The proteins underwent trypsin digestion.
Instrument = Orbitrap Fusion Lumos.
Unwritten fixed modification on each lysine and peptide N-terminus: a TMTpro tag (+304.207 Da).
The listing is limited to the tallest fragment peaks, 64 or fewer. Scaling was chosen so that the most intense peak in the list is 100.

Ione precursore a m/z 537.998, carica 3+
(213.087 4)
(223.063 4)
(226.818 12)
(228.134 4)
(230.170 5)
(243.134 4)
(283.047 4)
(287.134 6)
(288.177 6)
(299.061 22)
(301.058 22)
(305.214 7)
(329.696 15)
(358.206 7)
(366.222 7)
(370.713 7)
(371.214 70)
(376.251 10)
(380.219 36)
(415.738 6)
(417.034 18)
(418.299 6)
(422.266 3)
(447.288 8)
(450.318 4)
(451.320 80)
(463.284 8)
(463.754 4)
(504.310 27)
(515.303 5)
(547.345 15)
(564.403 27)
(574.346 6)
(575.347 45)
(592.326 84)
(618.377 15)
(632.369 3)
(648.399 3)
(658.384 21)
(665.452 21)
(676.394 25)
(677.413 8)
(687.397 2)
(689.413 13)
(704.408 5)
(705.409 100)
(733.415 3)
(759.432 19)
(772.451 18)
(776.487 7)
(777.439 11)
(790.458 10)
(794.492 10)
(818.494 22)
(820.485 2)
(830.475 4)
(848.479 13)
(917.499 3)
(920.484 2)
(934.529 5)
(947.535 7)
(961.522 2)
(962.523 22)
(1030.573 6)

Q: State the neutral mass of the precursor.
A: Result 1610.972 Da; calc: (m/z − 1.00728) × 3.

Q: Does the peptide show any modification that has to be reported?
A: None.

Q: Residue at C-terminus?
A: Residue: lysine (K).

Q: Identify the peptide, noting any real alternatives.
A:
* SAELLETLK 99%

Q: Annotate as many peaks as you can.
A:
  243.134 internal-EL
  305.214 cleaved tag
  451.320 y1
  463.284 b2
  564.403 y2
  592.326 b3
  665.452 y3
  677.413 a4
  687.397 b4-H2O
  705.409 b4
  776.487 y4-H2O
  794.492 y4
  818.494 b5
  947.535 b6
  1030.573 b7-H2O

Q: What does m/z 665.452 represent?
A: The ion y3 gives the peak at m/z 665.452; it corresponds to the last 3 residues (TLK), charge 1+.